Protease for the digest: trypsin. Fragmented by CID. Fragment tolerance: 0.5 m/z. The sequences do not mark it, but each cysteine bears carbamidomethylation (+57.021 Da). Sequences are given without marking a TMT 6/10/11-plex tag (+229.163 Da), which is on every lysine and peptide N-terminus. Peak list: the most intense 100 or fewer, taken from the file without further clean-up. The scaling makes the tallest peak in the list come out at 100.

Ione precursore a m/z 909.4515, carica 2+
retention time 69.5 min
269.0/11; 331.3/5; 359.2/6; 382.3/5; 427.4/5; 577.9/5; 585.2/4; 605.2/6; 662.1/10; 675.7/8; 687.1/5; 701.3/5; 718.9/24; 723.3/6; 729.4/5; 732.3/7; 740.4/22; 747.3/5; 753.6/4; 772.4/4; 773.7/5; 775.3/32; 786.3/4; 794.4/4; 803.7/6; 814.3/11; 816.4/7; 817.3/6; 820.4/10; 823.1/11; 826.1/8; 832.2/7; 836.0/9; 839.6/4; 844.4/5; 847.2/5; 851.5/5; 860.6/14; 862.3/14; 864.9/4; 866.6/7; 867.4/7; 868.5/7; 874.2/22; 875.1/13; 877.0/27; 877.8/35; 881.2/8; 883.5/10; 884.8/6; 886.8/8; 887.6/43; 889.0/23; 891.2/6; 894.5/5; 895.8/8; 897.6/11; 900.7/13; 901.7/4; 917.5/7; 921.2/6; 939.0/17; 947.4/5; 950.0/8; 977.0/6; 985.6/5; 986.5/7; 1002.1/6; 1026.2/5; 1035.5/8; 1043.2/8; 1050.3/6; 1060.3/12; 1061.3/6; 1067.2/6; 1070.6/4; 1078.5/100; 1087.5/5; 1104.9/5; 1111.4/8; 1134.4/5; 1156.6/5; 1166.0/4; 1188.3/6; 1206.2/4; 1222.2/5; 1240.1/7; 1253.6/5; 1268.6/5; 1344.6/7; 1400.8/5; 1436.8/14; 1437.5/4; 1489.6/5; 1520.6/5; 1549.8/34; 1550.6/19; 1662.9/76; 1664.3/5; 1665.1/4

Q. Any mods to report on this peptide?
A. Modifications to report: none.

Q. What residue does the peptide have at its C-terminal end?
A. Histidine (H).

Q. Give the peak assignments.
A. [(269.0, "y2"), (382.3, "y3"), (740.4, "y6"), (1156.6, "y10"), (1344.6, "y12"), (605.2, "b3"), (662.1, "b4"), (775.3, "b5"), (862.3, "b6"), (1078.5, "b8"), (1436.8, "b11"), (1549.8, "b12"), (1662.9, "b13"), (851.5, "y7-H2O"), (844.4, "b6-H2O"), (1060.3, "b8-H2O"), (747.3, "a5"), (900.7, "parent-H2O^2"), (1061.3, "b8-H2O+i")]

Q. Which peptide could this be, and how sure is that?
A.
- DEMGLSSEPNFILH [very high]

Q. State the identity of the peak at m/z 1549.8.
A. The ion b12 accounts for m/z 1549.8: the first 12 residues (DEMGLSSEPNFI), charge 1+.

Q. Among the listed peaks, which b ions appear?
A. b3, b4, b5, b6, b8, b11, b12 and b13.

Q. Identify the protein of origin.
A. Mitogen-activated protein kinase kinase kinase kinase 5 (Map4k5, Q8BPM2, Mus musculus), residues 356 to 369.

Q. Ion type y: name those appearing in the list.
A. y2, y3, y6, y10 and y12.